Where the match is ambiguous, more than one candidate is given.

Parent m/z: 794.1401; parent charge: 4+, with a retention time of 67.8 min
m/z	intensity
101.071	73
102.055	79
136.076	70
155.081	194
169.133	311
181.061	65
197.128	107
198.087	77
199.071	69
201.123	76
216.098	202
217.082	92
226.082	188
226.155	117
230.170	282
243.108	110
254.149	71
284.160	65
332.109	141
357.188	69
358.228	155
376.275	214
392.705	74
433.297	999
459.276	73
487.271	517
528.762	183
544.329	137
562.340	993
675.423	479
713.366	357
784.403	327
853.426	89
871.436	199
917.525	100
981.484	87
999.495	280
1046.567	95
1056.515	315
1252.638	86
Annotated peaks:
m/z 433.297: y2
m/z 562.340: y3
m/z 487.271: b2
m/z 675.423: y4
m/z 713.366: b4
m/z 784.403: b5
m/z 1056.515: b8
m/z 169.133: internal PV-CO
m/z 230.170: tag ion
m/z 999.495: b7
m/z 376.275: y1
m/z 216.098: internal SQ
m/z 871.436: b6
m/z 155.081: internal GP
m/z 358.228: b1
m/z 332.109: internal TDD
m/z 544.329: y3-H2O
m/z 243.108: internal NQ
m/z 197.128: internal PV
m/z 917.525: y6
m/z 1046.567: y7
m/z 217.082: internal SE
m/z 853.426: b6-H2O
m/z 981.484: b7-H2O
m/z 1252.638: b10
m/z 102.055: immonium E
m/z 198.087: internal SQ-H2O
m/z 459.276: a2
m/z 101.071: immonium Q
m/z 254.149: internal GPV
m/z 199.071: internal SE-H2O
m/z 284.160: internal PVS
Possible sequences:
#1 [+229.1629]-QEPEASQGPVSQSETDDIENQLEGK[+229.1629] | very strong
Modified residues: a TMT 6/10/11-plex tag on the N-terminus and a TMT 6/10/11-plex tag on K25 | Error: -3.2 ppm | Explained intensity: 90% | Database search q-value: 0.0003 | Residues the ladder does not order: P3-E4, P9-V10, S11-I18, N20-Q21

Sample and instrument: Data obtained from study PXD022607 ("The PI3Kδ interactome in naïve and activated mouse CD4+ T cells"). Organism of origin: Mus musculus. Sample conditions: material: CD4+ T cell blasts; extract: streptavidin affinity purification; mixed: p110δ-AviTag vs control pull-down, unstimulated vs TCR-stimulated. Peptides were generated by digestion with trypsin. Precursors were fragmented using HCD; instrument: Q Exactive Plus.